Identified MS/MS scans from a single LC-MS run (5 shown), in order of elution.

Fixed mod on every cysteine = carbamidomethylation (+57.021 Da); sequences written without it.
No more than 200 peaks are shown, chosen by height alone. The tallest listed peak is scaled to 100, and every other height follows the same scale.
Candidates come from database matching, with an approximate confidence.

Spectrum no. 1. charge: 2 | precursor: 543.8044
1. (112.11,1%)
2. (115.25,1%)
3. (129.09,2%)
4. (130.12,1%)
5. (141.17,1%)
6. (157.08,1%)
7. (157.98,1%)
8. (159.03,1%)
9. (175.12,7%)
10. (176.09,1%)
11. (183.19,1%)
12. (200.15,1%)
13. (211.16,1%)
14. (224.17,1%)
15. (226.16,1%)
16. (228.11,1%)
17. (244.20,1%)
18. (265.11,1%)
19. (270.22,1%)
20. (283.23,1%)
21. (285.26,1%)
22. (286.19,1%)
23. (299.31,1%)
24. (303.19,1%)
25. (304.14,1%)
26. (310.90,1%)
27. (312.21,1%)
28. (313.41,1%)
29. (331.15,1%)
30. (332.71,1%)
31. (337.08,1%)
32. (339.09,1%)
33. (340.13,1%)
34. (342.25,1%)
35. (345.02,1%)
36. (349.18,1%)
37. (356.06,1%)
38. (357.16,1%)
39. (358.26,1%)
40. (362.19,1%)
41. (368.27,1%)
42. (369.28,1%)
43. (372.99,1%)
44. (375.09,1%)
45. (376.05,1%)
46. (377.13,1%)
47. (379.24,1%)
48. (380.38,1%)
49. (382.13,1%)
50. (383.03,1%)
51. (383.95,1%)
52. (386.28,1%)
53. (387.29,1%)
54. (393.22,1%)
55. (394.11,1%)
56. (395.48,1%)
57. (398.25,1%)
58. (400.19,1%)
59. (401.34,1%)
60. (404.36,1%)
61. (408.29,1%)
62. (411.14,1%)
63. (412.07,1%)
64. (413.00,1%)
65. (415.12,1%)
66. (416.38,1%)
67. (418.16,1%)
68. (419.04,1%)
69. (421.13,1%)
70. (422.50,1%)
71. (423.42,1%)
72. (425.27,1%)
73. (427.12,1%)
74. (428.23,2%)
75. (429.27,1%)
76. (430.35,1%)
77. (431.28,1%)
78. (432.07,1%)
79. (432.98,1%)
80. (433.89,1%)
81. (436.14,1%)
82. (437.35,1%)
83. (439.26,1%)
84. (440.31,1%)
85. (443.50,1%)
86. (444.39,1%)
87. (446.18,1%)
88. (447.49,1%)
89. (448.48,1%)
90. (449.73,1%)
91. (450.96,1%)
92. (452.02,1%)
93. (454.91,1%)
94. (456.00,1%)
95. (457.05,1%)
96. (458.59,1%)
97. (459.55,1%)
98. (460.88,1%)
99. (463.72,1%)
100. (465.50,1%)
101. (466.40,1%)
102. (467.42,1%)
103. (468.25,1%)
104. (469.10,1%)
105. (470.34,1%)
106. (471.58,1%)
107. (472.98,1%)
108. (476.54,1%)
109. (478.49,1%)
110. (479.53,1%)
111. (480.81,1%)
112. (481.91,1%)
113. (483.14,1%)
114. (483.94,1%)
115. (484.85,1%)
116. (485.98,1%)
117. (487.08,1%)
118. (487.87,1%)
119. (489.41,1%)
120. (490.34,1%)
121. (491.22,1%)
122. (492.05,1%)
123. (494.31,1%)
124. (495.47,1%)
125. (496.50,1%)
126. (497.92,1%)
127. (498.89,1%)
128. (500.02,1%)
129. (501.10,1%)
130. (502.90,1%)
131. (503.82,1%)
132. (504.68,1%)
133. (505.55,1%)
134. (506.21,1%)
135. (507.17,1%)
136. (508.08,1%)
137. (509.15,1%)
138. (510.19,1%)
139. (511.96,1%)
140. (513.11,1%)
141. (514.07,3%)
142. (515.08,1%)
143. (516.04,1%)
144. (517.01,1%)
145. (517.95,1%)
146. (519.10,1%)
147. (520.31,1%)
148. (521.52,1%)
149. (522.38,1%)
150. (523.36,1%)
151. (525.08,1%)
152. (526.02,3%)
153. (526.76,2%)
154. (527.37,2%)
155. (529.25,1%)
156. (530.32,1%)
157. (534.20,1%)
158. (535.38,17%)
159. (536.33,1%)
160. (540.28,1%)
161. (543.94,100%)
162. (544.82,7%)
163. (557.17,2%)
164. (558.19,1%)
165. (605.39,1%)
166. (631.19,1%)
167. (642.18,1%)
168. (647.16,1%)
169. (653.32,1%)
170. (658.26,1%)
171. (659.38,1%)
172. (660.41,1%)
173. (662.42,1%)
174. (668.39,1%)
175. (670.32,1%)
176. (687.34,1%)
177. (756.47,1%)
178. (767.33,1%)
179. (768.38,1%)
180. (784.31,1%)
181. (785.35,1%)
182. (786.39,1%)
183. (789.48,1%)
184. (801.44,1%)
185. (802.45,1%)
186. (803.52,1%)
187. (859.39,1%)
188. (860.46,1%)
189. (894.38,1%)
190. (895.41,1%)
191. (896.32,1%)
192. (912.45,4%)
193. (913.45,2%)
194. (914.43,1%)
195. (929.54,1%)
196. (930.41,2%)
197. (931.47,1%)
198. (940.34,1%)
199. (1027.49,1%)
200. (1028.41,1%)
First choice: RAAEELNKR (almost certain)
Ions assigned: 175.12 is y1 | 912.45 is b8 | 129.09 is a1 | 930.41 is y8 | 557.17 is b5 | 428.23 is b4 | 784.31 is b7 | 859.39 is y7 | 659.38 is y5 | 530.32 is y4 | 931.47 is y8 isotope | 895.41 is b8-NH3 | 670.32 is b6 | 860.46 is y7 isotope | 303.19 is y2 | 896.32 is b8-NH3 isotope | 785.35 is b7 isotope | 660.41 is y5 isotope | 558.19 is b5 isotope | 767.33 is b7-NH3 | 228.11 is b2 | 411.14 is b4-NH3 | 200.15 is a2 | 768.38 is b7-NH3 isotope

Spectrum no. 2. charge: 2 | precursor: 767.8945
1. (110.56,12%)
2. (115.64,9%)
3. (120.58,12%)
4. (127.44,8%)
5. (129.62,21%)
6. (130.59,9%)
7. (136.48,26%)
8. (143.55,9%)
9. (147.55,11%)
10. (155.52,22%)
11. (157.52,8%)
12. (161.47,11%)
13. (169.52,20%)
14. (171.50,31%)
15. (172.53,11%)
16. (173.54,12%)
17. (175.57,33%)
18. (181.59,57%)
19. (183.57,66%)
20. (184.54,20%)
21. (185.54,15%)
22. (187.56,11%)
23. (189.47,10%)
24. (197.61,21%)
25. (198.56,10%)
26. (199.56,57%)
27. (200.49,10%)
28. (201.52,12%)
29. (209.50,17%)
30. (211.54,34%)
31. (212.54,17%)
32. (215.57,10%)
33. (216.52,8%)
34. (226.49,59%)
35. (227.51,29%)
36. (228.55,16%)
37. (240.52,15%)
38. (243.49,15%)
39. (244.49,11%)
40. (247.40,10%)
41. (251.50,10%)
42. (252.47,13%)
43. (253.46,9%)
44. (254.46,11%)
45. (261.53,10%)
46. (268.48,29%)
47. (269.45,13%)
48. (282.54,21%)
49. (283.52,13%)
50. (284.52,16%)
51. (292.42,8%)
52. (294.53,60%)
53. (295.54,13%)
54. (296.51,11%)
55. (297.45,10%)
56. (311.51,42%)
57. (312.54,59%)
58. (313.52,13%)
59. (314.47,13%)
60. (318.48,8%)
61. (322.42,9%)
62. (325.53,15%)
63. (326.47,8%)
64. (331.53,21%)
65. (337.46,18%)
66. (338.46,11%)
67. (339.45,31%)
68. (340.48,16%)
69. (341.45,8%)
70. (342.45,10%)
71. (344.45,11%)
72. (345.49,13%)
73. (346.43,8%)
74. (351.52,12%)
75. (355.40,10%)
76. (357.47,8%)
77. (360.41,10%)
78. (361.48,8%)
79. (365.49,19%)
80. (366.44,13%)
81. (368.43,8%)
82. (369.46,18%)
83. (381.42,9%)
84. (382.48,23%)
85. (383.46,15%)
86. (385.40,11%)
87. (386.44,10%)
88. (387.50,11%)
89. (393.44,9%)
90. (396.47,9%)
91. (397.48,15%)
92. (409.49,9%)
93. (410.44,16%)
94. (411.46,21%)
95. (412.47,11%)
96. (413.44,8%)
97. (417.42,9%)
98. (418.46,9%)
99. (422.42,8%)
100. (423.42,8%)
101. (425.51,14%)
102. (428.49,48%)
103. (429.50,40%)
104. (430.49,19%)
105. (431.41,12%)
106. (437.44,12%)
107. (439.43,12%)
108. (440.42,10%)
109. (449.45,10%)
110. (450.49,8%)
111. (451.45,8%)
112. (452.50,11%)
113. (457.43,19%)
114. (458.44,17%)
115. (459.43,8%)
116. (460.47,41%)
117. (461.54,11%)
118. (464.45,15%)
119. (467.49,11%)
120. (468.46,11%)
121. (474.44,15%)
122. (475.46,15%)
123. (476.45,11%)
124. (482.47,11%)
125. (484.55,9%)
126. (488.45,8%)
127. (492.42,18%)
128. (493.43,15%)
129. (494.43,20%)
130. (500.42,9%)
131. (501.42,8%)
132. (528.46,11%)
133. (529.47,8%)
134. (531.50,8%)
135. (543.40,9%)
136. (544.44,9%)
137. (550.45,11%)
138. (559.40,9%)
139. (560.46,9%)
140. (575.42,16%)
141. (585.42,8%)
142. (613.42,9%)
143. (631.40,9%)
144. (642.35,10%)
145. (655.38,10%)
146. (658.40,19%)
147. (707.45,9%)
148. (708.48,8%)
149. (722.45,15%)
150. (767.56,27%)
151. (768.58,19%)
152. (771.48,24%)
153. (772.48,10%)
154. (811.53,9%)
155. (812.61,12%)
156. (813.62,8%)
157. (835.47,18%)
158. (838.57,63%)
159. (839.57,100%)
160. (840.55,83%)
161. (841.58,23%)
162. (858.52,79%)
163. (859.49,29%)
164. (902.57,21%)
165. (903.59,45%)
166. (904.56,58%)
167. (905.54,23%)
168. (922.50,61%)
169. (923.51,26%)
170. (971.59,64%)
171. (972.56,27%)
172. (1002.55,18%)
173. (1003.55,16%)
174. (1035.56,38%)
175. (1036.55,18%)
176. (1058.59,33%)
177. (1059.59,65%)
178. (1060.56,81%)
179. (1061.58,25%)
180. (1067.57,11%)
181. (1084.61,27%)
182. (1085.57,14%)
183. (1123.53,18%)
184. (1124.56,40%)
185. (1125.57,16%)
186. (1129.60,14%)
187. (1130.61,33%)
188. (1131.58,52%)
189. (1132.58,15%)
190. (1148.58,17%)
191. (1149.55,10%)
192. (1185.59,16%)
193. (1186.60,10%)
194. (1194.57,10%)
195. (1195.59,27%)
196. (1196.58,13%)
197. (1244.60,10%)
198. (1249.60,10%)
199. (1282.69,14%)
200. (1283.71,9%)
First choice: STPTLLSLM[+15.9949]DEGVR (highly likely)
Ions assigned: 922.50 is y8 | 460.47 is y4 | 1035.56 is y9 | 923.51 is y8 isotope | 1036.55 is y9 isotope | 835.47 is y7 | 1148.58 is y10 | 575.42 is y5 | 722.45 is y6 | 482.47 is b5-H2O | 461.54 is y4 isotope | 1149.55 is y10 isotope | 613.42 is b6 | 500.42 is b5

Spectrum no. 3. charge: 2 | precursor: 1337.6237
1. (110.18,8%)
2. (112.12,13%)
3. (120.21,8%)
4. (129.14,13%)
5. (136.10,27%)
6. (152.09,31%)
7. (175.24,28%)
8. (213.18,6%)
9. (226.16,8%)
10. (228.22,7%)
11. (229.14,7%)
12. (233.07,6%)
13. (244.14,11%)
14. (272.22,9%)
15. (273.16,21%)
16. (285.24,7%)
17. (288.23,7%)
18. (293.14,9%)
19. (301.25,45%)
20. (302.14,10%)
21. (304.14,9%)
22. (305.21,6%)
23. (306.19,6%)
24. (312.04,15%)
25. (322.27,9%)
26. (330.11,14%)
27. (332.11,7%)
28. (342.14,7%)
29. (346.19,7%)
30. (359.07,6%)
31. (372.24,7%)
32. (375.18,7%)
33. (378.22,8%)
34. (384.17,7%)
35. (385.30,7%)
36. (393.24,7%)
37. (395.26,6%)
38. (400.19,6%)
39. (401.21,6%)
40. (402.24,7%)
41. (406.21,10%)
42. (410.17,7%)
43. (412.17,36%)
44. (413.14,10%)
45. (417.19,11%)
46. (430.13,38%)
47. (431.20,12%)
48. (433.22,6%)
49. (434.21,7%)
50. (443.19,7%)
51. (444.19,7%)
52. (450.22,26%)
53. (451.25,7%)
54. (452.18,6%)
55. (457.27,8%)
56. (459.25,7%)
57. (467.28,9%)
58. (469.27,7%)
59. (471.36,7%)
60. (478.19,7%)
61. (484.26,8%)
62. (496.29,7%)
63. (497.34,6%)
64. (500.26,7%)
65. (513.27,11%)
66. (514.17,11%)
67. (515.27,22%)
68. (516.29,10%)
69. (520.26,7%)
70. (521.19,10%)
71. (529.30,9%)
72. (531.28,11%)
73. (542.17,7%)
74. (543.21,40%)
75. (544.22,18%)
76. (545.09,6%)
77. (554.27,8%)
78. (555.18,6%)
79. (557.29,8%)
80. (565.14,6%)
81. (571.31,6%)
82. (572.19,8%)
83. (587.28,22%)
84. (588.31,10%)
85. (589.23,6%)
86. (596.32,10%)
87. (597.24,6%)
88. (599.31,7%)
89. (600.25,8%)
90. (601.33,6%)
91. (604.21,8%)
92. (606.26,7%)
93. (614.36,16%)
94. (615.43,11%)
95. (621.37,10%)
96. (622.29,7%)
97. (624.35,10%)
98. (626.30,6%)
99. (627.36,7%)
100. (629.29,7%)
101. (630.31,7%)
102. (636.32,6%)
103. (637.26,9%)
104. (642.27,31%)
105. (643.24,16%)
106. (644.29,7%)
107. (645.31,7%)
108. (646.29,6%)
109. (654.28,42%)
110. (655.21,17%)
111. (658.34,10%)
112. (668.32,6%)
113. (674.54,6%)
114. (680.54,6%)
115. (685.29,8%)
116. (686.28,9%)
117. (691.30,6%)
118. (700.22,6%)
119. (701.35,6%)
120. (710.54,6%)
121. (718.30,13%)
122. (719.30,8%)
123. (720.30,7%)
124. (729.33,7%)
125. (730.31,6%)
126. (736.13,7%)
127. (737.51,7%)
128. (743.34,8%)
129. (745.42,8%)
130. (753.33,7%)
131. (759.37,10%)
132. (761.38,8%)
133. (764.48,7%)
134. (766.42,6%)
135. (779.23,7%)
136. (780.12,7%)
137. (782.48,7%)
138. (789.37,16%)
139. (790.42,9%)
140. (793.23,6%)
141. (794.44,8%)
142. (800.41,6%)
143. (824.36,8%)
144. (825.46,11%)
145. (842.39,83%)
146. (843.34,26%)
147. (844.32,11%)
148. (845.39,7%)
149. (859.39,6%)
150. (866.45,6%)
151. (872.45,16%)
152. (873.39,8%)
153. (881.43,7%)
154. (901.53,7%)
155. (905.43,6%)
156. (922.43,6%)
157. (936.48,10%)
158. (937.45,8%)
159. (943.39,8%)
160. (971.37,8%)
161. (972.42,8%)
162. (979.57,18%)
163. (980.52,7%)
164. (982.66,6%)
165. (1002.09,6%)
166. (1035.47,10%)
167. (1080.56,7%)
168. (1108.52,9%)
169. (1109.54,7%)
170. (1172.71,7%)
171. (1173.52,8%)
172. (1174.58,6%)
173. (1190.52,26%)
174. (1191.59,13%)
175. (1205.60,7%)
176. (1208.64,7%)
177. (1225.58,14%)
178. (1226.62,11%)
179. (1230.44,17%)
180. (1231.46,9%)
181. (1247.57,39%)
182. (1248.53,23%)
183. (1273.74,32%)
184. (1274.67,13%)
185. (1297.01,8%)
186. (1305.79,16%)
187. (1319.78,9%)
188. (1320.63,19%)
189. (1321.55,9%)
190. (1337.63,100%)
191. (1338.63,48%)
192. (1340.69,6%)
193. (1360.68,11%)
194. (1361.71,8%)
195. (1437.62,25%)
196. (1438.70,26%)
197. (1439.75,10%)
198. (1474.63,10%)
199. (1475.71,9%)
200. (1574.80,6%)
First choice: GTENEDFM[+15.9949]FLNLGPNHPSAHGAFR (highly likely)
Ions assigned: 842.39 is y8 | 1247.57 is y12 | 175.24 is y1 | 843.34 is y8 isotope | 1190.52 is y11 | 450.22 is y4 | 1248.53 is y12 isotope | 587.28 is y5 | 979.57 is y9 | 1191.59 is y11 isotope | 1360.68 is y13 | 531.28 is b5 | 513.27 is b5-H2O | 658.34 is y6 | 1474.63 is y14 | 588.31 is y5 isotope | 322.27 is y2 | 304.14 is y2-H2O | 1475.71 is y14 isotope | 1173.52 is y11-NH3 | 824.36 is y8-H2O | 110.18 is Imm-H | 745.42 is y7 | 1361.71 is y13 isotope | 393.24 is y3 | 288.23 is b3 | 451.25 is y4 isotope | 980.52 is y9 isotope | 402.24 is b4 | 375.18 is y3-H2O | 384.17 is b4-H2O | 922.43 is b8-H2O | 1174.58 is y11-NH3 isotope | 433.22 is y4-NH3 | 793.23 is b7

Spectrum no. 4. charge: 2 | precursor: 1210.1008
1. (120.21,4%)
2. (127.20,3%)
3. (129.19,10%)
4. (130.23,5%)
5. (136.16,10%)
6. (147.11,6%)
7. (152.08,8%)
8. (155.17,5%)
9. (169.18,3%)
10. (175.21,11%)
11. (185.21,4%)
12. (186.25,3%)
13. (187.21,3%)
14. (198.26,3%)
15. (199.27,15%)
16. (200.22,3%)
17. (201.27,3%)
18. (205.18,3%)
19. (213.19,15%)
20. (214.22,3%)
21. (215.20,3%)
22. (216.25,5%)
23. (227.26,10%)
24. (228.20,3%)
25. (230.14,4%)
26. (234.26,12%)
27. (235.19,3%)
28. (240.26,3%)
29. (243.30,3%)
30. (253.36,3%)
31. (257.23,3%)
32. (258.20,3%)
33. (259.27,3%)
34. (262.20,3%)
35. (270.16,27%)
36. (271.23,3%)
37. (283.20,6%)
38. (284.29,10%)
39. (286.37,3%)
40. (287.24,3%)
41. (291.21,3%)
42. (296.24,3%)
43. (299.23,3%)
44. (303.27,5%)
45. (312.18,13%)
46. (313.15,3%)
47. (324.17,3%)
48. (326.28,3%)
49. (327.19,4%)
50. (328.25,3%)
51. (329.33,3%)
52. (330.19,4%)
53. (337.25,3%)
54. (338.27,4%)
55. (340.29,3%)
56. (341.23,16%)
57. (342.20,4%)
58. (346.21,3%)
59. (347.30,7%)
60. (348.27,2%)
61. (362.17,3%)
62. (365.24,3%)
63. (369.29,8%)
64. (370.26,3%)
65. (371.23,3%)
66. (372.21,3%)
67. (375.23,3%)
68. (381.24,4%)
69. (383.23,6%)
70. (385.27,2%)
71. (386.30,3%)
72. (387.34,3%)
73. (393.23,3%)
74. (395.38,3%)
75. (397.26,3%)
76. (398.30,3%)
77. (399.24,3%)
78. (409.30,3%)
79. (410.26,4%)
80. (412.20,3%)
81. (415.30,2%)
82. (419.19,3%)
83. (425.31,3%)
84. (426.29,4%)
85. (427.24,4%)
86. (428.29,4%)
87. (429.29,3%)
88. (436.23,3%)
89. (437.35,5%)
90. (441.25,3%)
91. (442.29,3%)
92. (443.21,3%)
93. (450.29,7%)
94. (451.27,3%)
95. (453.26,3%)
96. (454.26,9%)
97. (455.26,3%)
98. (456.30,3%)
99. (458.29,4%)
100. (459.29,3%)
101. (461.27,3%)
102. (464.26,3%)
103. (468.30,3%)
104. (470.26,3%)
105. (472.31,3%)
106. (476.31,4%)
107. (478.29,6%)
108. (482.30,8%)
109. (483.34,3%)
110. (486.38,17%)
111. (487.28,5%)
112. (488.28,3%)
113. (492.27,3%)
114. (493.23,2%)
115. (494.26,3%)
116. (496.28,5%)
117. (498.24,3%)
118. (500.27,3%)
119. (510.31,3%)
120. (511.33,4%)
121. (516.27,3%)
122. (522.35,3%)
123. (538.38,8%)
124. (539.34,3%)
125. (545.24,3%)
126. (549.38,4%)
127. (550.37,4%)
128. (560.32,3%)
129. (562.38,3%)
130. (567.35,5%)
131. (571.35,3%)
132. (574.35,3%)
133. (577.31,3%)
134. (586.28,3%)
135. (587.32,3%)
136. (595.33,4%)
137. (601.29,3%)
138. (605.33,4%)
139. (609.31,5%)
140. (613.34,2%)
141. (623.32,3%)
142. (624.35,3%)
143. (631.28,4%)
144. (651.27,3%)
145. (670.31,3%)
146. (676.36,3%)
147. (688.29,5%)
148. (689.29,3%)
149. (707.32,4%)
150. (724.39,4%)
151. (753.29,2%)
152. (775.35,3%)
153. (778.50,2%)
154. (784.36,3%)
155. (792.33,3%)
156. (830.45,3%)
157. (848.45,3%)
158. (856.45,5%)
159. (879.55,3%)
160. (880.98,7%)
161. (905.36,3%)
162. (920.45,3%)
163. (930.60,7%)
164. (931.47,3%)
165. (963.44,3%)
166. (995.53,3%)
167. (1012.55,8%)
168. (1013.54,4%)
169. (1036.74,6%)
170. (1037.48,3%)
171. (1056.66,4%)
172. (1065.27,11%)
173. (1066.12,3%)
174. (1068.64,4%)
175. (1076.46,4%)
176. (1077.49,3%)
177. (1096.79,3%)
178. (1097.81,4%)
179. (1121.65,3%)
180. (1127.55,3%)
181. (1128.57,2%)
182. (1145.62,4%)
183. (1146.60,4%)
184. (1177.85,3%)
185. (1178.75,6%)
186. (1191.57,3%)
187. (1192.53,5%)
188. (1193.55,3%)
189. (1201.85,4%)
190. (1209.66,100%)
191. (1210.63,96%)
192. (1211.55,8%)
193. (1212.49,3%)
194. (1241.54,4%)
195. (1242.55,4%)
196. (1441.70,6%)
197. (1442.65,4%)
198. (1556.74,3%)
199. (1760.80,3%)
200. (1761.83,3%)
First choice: LLGPDVGFDSINDRPM[+15.9949]AEELSK (highly likely)
Ions assigned: 199.27 is a2 | 234.26 is y2 | 284.29 is b3 | 129.19 is y1-H2O | 227.26 is b2 | 347.30 is y3 | 478.29 is b5-H2O | 147.11 is y1 | 567.35 is a6 | 496.28 is b5 | 476.31 is y4 | 595.33 is b6 | 120.21 is Imm-F | 381.24 is b4 | 605.33 is y5 | 1076.46 is y9 | 920.45 is y8 | 676.36 is y6 | 577.31 is b6-H2O | 1191.57 is y10 | 1077.49 is y9 isotope | 468.30 is a5

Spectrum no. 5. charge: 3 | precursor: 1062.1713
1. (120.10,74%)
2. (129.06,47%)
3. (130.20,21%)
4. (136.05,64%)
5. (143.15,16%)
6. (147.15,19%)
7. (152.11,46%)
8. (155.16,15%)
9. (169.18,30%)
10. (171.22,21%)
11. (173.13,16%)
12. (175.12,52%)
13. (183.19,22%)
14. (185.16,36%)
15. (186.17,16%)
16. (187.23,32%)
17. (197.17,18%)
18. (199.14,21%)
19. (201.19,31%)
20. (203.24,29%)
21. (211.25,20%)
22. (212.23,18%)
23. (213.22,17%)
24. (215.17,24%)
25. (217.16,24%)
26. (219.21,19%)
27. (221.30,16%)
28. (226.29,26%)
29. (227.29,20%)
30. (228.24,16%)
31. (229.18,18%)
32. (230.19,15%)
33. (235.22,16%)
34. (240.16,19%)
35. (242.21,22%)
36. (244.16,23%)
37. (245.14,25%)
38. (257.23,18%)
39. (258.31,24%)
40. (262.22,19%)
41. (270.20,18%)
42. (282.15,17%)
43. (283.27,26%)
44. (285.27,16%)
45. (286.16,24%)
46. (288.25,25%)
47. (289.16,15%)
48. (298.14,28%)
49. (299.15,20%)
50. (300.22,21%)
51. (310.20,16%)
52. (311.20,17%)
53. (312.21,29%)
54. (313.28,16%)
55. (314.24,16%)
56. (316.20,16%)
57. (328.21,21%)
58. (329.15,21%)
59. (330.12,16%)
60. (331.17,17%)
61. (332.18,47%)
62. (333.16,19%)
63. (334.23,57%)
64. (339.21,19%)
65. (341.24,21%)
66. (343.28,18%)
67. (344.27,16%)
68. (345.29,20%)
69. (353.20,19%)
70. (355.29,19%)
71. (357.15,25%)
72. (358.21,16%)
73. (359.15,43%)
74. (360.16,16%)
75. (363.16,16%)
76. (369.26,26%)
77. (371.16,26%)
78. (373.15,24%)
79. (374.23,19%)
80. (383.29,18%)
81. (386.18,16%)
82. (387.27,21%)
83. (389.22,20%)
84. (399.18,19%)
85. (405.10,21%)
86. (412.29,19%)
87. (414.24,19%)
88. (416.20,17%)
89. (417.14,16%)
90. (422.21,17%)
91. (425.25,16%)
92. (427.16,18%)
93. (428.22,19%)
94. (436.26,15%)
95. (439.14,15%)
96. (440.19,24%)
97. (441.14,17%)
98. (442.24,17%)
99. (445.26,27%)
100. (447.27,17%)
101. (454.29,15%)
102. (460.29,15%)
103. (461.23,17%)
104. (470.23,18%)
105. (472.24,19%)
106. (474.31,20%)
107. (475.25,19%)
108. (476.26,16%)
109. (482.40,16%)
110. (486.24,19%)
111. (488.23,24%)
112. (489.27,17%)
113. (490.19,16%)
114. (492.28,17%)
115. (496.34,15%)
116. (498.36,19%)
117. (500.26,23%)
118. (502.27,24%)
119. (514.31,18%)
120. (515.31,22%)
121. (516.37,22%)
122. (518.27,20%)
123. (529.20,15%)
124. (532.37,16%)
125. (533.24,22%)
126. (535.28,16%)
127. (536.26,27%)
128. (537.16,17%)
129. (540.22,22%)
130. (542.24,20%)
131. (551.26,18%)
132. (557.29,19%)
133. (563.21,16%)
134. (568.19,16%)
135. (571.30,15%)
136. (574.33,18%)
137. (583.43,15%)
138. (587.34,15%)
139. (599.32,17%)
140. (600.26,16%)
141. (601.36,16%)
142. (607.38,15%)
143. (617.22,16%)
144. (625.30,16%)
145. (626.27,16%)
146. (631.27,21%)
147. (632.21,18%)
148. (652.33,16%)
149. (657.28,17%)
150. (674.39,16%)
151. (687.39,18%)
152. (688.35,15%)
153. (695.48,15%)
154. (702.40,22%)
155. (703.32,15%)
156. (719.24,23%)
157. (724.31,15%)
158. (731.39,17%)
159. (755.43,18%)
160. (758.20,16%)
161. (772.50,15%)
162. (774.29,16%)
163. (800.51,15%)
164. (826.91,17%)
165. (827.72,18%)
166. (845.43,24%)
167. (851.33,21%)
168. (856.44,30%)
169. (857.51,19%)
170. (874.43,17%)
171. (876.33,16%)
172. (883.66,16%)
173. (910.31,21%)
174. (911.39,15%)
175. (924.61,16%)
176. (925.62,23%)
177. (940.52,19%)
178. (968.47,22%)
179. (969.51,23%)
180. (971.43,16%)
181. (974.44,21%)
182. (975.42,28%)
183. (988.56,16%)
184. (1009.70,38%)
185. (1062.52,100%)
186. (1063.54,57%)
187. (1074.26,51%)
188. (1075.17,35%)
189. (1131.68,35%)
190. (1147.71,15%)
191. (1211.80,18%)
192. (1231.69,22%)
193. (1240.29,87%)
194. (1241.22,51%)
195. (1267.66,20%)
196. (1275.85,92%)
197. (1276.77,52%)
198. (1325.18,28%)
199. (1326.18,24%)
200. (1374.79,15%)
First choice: TTFADVAGCDEAKEEVAELVEYLREPSR (almost certain)
Ions assigned: 1275.85 is y22++ | 1240.29 is y21++ | 120.10 is Imm-F | 136.05 is Imm-Y | 175.12 is y1 | 1074.26 is y18++ | 332.18 is b3-H2O | 359.15 is y3 | 1009.70 is y17++ | 185.16 is b2-H2O | 1131.68 is y19++ | 203.24 is b2 | 1325.18 is y23++ | 975.42 is b26+++ | 536.26 is b5 | 488.23 is y4 | 262.22 is y2 | 1211.80 is y20++

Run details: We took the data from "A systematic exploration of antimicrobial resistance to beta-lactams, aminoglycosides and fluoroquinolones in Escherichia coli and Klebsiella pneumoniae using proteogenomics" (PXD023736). Source species: Escherichia coli. Clinical Escherichia coli and Klebsiella pneumoniae isolates were profiled by whole genome sequencing, broth microdilution susceptibility testing and shotgun proteomics to see which antimicrobial resistance proteins can be detected by LC-MS/MS and explain resistance to beta-lactams, aminoglycosides and fluoroquinolones. Protein abundances, including porins, were compared between resistant and susceptible isolates. Experimental condition: material: cell pellet; medium: Mueller-Hinton II broth; time: overnight culture. Proteins were cut into peptides with trypsin. Instrument used: Orbitrap Fusion Lumos. Fragmentation used: HCD. Fragment masses are of low resolution, good to about 0.5 m/z.